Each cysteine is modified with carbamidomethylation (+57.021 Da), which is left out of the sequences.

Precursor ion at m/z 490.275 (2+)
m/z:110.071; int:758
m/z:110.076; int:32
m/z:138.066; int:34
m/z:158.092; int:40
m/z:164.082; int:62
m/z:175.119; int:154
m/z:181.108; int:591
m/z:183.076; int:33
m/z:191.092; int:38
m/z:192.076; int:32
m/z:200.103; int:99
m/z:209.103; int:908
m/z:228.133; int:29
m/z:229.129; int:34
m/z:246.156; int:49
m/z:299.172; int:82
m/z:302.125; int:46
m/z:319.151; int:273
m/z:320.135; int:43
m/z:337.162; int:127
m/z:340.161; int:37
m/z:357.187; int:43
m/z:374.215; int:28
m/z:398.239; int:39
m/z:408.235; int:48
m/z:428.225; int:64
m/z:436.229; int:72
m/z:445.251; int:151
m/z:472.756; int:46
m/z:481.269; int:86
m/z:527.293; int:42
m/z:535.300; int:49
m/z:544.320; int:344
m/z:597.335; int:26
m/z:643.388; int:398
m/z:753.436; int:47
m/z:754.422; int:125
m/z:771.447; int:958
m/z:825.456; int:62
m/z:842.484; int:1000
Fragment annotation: 110.071 -> imm H, 158.092 -> y1-17, 175.119 -> y1, 181.108 -> a2, 191.092 -> b2-18, 200.103 -> internal AQ, 209.103 -> b2, 228.133 -> internal QV, 229.129 -> y2-17, 246.156 -> y2, 299.172 -> internal AQV, 319.151 -> b3-18, 320.135 -> b3-17, 337.162 -> b3, 357.187 -> y3-17, 374.215 -> y3, 398.239 -> internal AQVV, 408.235 -> a4, 428.225 -> y4-17, 436.229 -> b4, 445.251 -> y4, 481.269 -> p-18^2+, 527.293 -> y5-17, 535.300 -> b5, 544.320 -> y5, 643.388 -> y6, 754.422 -> y7-17, 771.447 -> y7, 825.456 -> y8-17, 842.484 -> y8
Top hit: HAQVVAQAR
Reliability: very high
PTMs: none
Matched intensity: 94%
Backbone bonds with an ion: 8 of 8
Protein match: Phosphoglycerate kinase 2 (PGK2, P07205)
Neutral mass: 978.535 Da

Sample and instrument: The biological source of the sample is Homo sapiens. Fragmentation type: HCD.